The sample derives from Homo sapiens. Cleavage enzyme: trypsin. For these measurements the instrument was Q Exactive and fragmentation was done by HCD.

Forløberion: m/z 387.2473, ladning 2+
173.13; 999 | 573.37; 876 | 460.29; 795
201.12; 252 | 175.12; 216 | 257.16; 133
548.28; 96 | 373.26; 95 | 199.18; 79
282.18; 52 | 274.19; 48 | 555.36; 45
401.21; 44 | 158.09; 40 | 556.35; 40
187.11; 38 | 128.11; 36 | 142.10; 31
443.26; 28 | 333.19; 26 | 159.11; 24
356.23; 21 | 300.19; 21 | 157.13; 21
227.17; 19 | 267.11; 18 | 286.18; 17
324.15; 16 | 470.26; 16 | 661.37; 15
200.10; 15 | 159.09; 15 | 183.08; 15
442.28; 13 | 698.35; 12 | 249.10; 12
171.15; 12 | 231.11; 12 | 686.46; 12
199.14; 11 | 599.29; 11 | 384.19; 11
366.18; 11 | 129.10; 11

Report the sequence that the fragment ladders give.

Precursor record: m/z 387.2473 | charge 2+ | neutral mass 772.480 Da.

Starting from water plus a proton (19.018), the y series reads from the C-terminus:
y1 175.12: +156.10 = R
y2 274.19: +99.07 = V
y3 373.26: +99.07 = V
y4 460.29: +87.03 = S
y5 573.37: +113.08 = L/I
y6 686.46: +113.09 = L/I
From the final y ion to the whole peptide (MH+): 87.03 = S

The matched peptide is SLISVVR, calculated mass 772.481 Da. The ladders do not distinguish L from I.

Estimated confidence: 0.99
Annotated peaks: y1-17 = 158.09, internal SV-28 = 159.11, internal VV-28 = 171.15, a2 = 173.13, y1 = 175.12, internal SV = 187.11, internal VV = 199.14, internal LI-28 = 199.18, b2 = 201.12, internal LI = 227.17, y2-17 = 257.16, y2 = 274.19, internal ISV-18 = 282.18, internal SVV = 286.18, internal ISV = 300.19, y3-17 = 356.23, y3 = 373.26, y4-18 = 442.28, y4-17 = 443.26, y4 = 460.29, y5-18 = 555.36, y5-17 = 556.35, y5 = 573.37, y6 = 686.46